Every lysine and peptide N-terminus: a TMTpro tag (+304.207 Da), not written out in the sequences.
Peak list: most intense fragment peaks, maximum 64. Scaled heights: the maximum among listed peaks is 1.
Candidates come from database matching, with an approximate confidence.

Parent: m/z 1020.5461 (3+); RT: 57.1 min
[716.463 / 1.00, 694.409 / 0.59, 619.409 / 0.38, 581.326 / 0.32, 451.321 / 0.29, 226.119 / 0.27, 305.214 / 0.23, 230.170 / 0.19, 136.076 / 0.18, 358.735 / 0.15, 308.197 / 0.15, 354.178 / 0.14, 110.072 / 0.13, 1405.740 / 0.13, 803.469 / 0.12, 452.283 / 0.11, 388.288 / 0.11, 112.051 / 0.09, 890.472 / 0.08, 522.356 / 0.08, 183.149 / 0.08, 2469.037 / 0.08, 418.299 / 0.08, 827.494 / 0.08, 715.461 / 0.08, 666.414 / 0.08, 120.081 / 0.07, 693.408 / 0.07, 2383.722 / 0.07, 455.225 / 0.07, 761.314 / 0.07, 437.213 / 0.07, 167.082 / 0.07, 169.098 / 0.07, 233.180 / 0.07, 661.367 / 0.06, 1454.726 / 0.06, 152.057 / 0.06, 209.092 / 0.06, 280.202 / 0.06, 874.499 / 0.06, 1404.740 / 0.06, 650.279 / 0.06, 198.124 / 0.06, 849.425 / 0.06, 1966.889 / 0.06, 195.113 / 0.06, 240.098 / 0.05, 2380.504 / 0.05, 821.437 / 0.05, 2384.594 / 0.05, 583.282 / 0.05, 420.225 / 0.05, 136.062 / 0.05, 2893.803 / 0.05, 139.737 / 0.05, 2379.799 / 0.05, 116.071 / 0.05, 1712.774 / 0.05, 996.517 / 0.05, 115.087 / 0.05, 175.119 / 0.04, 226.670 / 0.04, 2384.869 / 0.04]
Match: FELPM[+15.9949]GTTEQPPLPQQTQPPAK (fairly confident)
PTMs: oxidation on M5
Elemental formula: C125[13C]14H221N29[15N]4O41S
Mass error: -4.2 ppm
Intensity explained: 62%
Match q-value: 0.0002
Source protein: Cleavage and polyadenylation specificity factor subunit 4 (CPSF4, O95639)
Residues: 169-190
Organism: Homo sapiens
Precursor neutral mass: 3058.616 Da
Identified fragments: [(120.08, "immonium F"), (169.10, "int PA"), (195.11, "int PP"), (198.12, "int QP-CO"), (226.12, "int QP"), (305.21, "intact tag"), (308.20, "int PPL"), (354.18, "int PQQ"), (358.74, "y4++"), (451.32, "y1"), (452.28, "b1"), (455.23, "int PQQT"), (522.36, "y2"), (581.33, "b2"), (583.28, "int PQQTQ"), (619.41, "y3"), (661.37, "int PPLPQQ"), (666.41, "a3"), (694.41, "b3"), (716.46, "y4"), (803.47, "y12++"), (827.49, "y5-NH3"), (874.50, "b5-CH4SO"), (1454.73, "b10")]

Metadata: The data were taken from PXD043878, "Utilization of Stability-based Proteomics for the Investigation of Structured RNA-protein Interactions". Sample source (organism): Homo sapiens. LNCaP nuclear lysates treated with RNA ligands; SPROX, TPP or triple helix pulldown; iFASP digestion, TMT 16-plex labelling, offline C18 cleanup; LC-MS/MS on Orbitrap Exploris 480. Conditions of this sample: strain: LNCaP; material: nuclear lysate. The digestion used trypsin. MS2 spectra: HCD, acquired on Orbitrap Exploris 480.